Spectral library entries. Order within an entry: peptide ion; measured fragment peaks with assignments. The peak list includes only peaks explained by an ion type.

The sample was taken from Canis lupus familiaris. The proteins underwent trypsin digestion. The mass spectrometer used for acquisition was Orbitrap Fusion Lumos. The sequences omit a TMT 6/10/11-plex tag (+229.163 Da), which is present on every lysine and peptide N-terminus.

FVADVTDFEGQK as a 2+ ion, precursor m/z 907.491
230.1700 Th / 100 "intact tag"
349.2444 Th / 15 "a1"
376.2762 Th / 38 "y1"
377.2387 Th / 48 "b1"
476.3076 Th / 23 "b2"
547.3437 Th / 20 "b3"
561.3564 Th / 29 "y3"
662.3716 Th / 81 "b4"
690.3970 Th / 17 "y4"
761.4398 Th / 21 "b5"
837.4662 Th / 23 "y5"
952.4936 Th / 17 "y6"
977.5149 Th / 32 "b7"
1053.5380 Th / 18 "y7"
1152.6083 Th / 13 "y8"
1253.6182 Th / 11 "b9"
1338.6636 Th / 16 "y10"
Match confidence: 99%

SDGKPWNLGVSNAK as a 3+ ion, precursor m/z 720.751
230.1701 Th / 100 "intact tag"
376.2761 Th / 30 "y1"
423.7579 Th / 16 "b4^2"
432.2289 Th / 33 "b2"
447.3127 Th / 24 "y2"
472.2843 Th / 8 "b5^2"
565.3278 Th / 8 "b6^2"
648.3886 Th / 39 "y4"
714.7505 Th / 8 "precursor-H2O^3"
747.4540 Th / 13 "y5"
804.4787 Th / 40 "y6"
846.5056 Th / 17 "b4"
857.4686 Th / 8 "b12^2"
917.5636 Th / 13 "y7"
1031.6069 Th / 13 "y8"
1243.6869 Th / 57 "b7"
1314.7380 Th / 24 "y10"
1328.7737 Th / 21 "a8"
1356.7764 Th / 8 "b8"
1413.7936 Th / 32 "b9"
Match confidence: 99%